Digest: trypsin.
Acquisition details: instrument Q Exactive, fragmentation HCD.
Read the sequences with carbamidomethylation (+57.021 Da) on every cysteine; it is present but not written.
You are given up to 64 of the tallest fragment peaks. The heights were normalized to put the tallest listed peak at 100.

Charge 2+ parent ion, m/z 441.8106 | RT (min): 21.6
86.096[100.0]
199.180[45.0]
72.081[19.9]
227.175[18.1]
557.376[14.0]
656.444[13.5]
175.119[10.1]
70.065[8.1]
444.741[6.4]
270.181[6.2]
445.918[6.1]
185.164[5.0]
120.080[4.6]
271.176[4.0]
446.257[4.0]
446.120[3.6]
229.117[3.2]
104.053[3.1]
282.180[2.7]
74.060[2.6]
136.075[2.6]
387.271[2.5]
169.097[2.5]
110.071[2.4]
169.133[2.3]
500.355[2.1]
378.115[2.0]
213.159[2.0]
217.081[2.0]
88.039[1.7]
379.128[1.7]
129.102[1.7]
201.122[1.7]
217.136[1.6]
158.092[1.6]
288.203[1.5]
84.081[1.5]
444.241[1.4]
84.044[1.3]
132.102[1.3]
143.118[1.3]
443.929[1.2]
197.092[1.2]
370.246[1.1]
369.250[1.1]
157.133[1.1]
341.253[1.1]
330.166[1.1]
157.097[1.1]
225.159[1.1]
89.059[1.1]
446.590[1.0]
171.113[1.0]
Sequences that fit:
#1 LLVGLVLR, 99%
Modifications: none
Molecular formula: C42H79N11O9
Theoretical neutral mass: 881.6062 Da
Mass error: +0.5 ppm
Share of listed intensity explained: 76%
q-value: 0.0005
Protein: Sodium/hydrogen exchanger 6 (SLC9A6, Q92581)
Protein's organism: Homo sapiens
Residues whose order the peaks leave open: none
Peak annotations:
ion	m/z
Imm-V	72.081
Imm-L/I	86.096
int. VG-CO	129.102
int. GL-CO	143.118
int. VG	157.097
y1-NH3	158.092
int. GL	171.113
y1	175.119
int. LV-CO	185.164
a2	199.180
int. LV	213.159
b2	227.175
int. LVG	270.181
y2-NH3	271.176
y2	288.203
int. VGLV	369.250
y3-NH3	370.246
y3	387.271
y4	500.355
y5	557.376
y6	656.444